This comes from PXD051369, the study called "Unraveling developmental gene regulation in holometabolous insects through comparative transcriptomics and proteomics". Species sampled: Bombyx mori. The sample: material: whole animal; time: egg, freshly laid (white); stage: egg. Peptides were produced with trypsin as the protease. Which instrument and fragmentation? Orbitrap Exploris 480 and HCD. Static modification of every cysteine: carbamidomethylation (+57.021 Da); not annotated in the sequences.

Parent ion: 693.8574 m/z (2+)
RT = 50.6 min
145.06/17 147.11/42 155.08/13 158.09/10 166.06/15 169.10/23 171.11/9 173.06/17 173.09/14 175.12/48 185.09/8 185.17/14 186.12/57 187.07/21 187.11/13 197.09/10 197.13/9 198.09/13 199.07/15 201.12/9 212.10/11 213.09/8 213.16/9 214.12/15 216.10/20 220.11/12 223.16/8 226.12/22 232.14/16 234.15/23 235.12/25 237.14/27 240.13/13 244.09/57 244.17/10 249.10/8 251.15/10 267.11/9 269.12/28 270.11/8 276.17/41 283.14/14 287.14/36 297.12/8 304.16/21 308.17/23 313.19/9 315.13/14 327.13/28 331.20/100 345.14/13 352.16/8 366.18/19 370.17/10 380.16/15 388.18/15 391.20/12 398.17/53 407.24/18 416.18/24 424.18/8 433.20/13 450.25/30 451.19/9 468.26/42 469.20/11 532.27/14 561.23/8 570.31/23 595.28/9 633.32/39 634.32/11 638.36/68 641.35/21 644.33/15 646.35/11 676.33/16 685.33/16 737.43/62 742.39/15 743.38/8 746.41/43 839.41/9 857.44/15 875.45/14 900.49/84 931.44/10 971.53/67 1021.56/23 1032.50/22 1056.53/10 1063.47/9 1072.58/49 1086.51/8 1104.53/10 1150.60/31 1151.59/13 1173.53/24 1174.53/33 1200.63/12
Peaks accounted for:
mz,ion
147.11,y1 +K
234.15,y2 +S
331.20,y3 +P
468.26,y4 +H
638.36,y6 +GI
737.43,y7 +V
900.49,y8 +Y
971.53,y9 +A
1072.58,y10 +T
1200.63,y12 +GA
187.07,b2 +AN[+0.9840]
244.09,b3 +G
315.13,b4 +A
416.18,b5 +T
313.19,y3-H2O
450.25,y4-H2O
297.12,b4-H2O
398.17,b5-H2O
469.20,b6-H2O
216.10,a3
287.14,a4
388.18,a5
308.17,internal GIH
345.14,internal N[+0.9840]GAT
391.20,internal AYVG
407.24,internal VGIH
Putative peptide: AN[+0.9840]GATAYVGIHPSK - confident
Elemental formula: C61H95N17O20
Monoisotopic mass: 1385.6939 Da
Share of listed intensity explained: 43%
Cleavages seen: 11 of 13
From protein: Ribosomal protein L26 (RpL26, Q5UAR3)
Protein positions: 90-103
Organism: Bombyx mori
Neutral mass: 1385.700 Da
Stretches of unproven order: A1-N2, G9-I10